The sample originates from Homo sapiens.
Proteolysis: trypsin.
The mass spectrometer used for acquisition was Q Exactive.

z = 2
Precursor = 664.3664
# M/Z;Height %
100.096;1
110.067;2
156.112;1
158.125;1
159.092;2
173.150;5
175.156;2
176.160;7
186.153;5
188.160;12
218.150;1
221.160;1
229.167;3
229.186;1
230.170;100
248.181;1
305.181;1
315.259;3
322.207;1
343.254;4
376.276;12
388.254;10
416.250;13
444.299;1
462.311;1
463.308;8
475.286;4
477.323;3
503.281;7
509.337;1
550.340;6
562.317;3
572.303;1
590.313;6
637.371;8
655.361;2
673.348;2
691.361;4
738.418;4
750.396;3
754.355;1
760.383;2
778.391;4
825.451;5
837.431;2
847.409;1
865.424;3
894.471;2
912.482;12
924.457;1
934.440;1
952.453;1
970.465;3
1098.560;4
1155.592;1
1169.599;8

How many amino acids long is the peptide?
The peptide is 8 residues long.

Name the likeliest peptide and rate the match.
[+229.1629]-WSSTSSSK[+229.1629], confident

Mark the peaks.
376.28: y1 | 463.31: y2 | 550.34: y3 | 637.37: y4 | 738.42: y5 | 825.45: y6 | 912.48: y7 | 416.25: b1 | 503.28: b2 | 590.31: b3 | 691.36: b4 | 778.39: b5 | 865.42: b6 | 952.45: b7 | 894.47: y7-H2O | 572.30: b3-H2O | 673.35: b4-H2O | 760.38: b5-H2O | 847.41: b6-H2O | 934.44: b7-H2O | 388.25: a1 | 475.29: a2 | 562.32: a3 | 750.40: a5 | 837.43: a6 | 924.46: a7 | 655.36: precursor-H2O^2 | 159.09: Imm-W | 230.17: cleaved tag

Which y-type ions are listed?
y1, y2, y3, y4, y5, y6 and y7.

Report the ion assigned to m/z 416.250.
The peak at m/z 416.250 comes from b1, that is, the first residue (W), charge 1+.

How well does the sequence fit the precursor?
Compared with the calculated m/z (664.3665), the error amounts to -0.2 ppm.

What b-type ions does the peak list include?
b1, b2, b3, b4, b5, b6 and b7.